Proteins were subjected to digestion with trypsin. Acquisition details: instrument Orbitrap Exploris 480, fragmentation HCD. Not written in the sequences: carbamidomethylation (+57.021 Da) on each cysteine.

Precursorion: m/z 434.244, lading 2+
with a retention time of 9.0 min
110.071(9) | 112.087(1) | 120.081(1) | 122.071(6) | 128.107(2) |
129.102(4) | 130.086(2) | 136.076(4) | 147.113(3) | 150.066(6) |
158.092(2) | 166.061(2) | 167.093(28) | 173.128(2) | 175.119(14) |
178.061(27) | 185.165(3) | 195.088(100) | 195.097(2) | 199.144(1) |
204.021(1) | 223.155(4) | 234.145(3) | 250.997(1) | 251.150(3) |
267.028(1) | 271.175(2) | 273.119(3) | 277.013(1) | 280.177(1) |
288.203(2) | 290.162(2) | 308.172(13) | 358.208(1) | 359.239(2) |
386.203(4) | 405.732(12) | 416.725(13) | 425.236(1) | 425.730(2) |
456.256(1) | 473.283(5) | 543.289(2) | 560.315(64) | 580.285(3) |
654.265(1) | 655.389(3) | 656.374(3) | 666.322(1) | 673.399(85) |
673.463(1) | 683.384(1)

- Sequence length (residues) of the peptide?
  It contains 8 residues.

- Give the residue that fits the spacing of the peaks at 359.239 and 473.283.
  Subtraction gives 114.044, which matches the residue mass of asparagine (N) (114.043).

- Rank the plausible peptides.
  - GHISNAIR: very strong, 99%

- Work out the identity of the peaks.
  110.071 immonium H, 112.087 immonium R-NH3, 158.092 y(1)-NH3, 167.093 a(2), 175.119 y(1), 195.088 b(2), 223.155 int HI-CO, 251.150 int HI, 271.175 y(2)-NH3, 273.119 int SNA, 280.177 a(3), 288.203 y(2), 290.162 b(3)-H2O, 308.172 b(3), 359.239 y(3), 386.203 int ISNA, 405.732 y(7)++, 425.236 parent-H2O++, 425.730 parent-NH3++, 456.256 y(4)-NH3, 473.283 y(4), 543.289 y(5)-NH3, 560.315 y(5), 580.285 b(6), 655.389 y(6)-H2O, 656.374 y(6)-NH3, 673.399 y(6)

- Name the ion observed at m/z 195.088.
  mz=195.088; ion=b(2); description=the first 2 residues (GH), charge 1+

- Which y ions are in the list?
  y1, y2, y3, y4, y5, y6 and y7.

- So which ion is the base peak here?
  m/z 195.088 is labelled b(2), which refers to the first 2 residues (GH), charge 1+.